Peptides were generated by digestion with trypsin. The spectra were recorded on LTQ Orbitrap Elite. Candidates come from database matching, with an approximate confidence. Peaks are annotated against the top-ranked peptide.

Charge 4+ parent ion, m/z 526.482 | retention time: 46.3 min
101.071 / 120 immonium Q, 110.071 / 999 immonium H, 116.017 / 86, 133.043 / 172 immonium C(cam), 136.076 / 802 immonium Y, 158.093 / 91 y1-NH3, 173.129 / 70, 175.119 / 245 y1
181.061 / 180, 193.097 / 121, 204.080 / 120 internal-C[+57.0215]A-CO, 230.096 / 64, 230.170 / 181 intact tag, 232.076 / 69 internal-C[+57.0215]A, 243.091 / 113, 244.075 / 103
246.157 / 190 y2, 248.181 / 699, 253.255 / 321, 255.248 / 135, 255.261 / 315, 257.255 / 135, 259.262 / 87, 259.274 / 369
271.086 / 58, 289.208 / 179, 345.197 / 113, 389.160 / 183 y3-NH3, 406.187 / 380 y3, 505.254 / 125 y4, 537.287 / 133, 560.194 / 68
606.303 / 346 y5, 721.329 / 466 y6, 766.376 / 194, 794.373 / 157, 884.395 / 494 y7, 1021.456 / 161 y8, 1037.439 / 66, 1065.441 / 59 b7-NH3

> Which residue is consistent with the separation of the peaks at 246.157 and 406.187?
The distance between the peaks is 160.030, which fits the residue mass of cysteine (C) with carbamidomethylation, 160.031.

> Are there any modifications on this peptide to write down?
The answer is yes: a TMT 6/10/11-plex tag on the N-terminus, carbamidomethylation on C2, carbamidomethylation on C7 and carbamidomethylation on C13.

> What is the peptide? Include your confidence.
[+229.1629]-QC[+57.0215]GYSPC[+57.0215]HYDTVC[+57.0215]AR
Chance of being right: 99%

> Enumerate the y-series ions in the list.
y1, y2, y3, y4, y5, y6, y7 and y8.

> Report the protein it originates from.
NTR domain-containing protein (MGAL_10B092205A, A0A8B6BPL4), residues 173 to 187.

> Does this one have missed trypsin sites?
None present.